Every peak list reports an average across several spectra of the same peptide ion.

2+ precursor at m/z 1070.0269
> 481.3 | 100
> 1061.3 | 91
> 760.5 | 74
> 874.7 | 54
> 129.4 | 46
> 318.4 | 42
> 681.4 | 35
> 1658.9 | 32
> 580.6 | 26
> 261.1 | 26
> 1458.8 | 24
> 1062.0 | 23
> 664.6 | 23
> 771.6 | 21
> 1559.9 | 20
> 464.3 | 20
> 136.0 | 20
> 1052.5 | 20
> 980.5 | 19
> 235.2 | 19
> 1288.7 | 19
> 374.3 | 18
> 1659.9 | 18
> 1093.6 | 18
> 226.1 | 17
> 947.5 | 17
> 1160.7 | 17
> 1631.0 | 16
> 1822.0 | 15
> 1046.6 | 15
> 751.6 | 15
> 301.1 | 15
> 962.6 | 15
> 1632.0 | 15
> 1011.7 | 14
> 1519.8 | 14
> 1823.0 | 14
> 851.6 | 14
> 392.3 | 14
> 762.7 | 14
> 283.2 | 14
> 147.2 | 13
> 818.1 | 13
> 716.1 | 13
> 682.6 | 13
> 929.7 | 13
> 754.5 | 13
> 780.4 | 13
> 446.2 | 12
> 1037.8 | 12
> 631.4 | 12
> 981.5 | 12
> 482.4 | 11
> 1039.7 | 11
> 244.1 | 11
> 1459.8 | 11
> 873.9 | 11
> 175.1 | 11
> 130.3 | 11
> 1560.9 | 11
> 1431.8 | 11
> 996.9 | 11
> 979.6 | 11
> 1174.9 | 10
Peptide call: EFDLDGNRVNQGLTVYGNK (0.99)
Mods: none; Monoisotopic mass: 2138.0392 Da; Intensity explained: 64%; Residues the ladder does not order: E1-D3, G6-R8, G12-L13
Annotation: 147.2 [y1], 261.1 [y2], 318.4 [y3], 481.3 [y4], 681.4 [y6], 851.6 [y8], 979.6 [y9], 1093.6 [y10], 1519.8 [y14], 760.5 [y14^2+], 818.1 [y15^2+], 874.7 [y16^2+], 392.3 [b3], 947.5 [b8], 1046.6 [b9], 1160.7 [b10], 1288.7 [b11], 1458.8 [b13], 1559.9 [b14], 780.4 [b14^2+], 1658.9 [b15], 1822.0 [b16], 244.1 [y2-17], 464.3 [y4-17], 962.6 [y9-17], 751.6 [y14-18^2+], 374.3 [b3-18], 1061.3 [precursor-18^2+], 482.4 [y4 isotope], 682.6 [y6 isotope], 1459.8 [b13 isotope], 1560.9 [b14 isotope], 1659.9 [b15 isotope], 1823.0 [b16 isotope]

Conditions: Species sampled: Zea mays. Fragmentation technique: HCD. Fragment masses are of low resolution, good to about 0.5 m/z.